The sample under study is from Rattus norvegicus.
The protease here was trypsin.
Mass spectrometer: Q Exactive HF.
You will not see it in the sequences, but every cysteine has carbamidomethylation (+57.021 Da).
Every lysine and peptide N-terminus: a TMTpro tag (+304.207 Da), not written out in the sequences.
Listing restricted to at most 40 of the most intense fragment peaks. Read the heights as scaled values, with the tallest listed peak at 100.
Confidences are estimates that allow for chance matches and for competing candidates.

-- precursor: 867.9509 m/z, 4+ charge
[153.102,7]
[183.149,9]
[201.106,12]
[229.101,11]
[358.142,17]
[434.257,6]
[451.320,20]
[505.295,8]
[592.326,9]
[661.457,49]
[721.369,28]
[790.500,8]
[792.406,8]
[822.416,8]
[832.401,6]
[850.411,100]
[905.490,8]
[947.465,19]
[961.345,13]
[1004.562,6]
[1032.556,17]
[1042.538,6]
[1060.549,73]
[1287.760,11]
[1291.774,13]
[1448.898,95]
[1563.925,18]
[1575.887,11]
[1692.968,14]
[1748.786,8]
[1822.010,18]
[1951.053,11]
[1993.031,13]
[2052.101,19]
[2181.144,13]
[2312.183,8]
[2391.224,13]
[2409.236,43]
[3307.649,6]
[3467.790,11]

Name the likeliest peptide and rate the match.
EASEEPLPMETEEEDPKEEPIK - 0.99

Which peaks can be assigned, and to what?
451.320,y1
661.457,y3
790.500,y4
1448.898,y7
1563.925,y8
1692.968,y9
1822.010,y10
1951.053,y11
2052.101,y12
2181.144,y13
2312.183,y14
2409.236,y15
434.257,b1
505.295,b2
592.326,b3
721.369,b4
850.411,b5
947.465,b6
1060.549,b7
2391.224,y15-H2O
832.401,b5-H2O
1042.538,b7-H2O
822.416,a5
1032.556,a7
201.106,internal PM-CO
229.101,internal PM
358.142,internal PME

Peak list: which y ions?
y1, y3, y4, y7, y8, y9, y10, y11, y12, y13, y14 and y15.

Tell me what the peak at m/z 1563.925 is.
The identity of the m/z 1563.925 peak is y8: the last 8 residues (DPKEEPIK), charge 1+.

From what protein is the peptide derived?
Transcription elongation regulator 1 (Tcerg1, A0ABK0LU61), residues 490 to 511.

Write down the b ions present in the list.
b1, b2, b3, b4, b5, b6 and b7.